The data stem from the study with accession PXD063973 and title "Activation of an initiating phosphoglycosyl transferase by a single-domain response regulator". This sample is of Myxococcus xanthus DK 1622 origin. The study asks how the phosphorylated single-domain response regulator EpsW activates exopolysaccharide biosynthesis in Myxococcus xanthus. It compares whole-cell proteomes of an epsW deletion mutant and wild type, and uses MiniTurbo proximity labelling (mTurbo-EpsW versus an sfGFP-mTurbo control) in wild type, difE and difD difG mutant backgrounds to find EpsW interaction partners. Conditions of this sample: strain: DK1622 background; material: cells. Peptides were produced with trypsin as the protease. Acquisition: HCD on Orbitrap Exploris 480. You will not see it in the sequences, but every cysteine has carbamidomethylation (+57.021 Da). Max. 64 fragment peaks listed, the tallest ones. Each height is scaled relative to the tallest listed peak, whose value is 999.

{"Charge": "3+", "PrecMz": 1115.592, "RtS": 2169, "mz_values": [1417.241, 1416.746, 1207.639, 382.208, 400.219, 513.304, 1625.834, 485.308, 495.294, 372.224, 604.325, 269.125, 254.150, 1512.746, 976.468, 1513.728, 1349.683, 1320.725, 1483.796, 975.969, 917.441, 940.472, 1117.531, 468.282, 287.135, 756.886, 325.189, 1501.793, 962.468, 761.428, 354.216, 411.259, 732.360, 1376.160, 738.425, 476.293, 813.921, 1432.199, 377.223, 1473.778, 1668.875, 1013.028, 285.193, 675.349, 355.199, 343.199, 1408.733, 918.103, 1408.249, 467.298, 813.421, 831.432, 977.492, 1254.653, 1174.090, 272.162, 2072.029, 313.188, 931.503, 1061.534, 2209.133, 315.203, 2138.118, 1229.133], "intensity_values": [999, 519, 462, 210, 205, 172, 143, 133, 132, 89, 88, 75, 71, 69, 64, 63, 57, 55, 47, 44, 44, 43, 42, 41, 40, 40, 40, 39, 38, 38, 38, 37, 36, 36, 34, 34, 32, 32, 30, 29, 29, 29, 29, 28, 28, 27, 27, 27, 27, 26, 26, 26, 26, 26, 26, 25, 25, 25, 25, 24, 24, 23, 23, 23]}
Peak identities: 254.150 = b3-H2O | 272.162 = b3 | 287.135 = internal-SAAG | 313.188 = internal-AAGI | 315.203 = a4 | 325.189 = b4-H2O | 343.199 = b4 | 355.199 = internal-PGLS | 372.224 = a5 | 377.223 = y3 | 382.208 = b5-H2O | 400.219 = b5 | 476.293 = y4 | 485.308 = a6 | 495.294 = b6-H2O | 513.304 = b6 | 604.325 = y11²⁺ | 738.425 = b8 | 931.503 = b21²⁺ | 940.472 = y8 | 1013.028 = b22²⁺ | 1207.639 = y11 | 1254.653 = y25²⁺ | 1320.725 = y12 | 1416.746 = y28²⁺ | 1417.241 = y28²⁺ M+1 | 1483.796 = y13 | 1501.793 = y30²⁺ | 1668.875 = y16 | 2072.029 = y21 | 2138.118 = b23 | 2209.133 = y22
Possible sequences:
- LSAAGIPQVTVVHGSSTAGGAYLPGLSDYVVMVK | 0.90
PTMs: none
Calculated mass: 3343.7486 Da
Bonds covered: 15 of 33
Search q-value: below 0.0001
Protein: Acetyl-CoA carboxylase carboxyltransferase (accB, Q1DG59)
Position in protein: 172-205
Organism: Myxococcus xanthus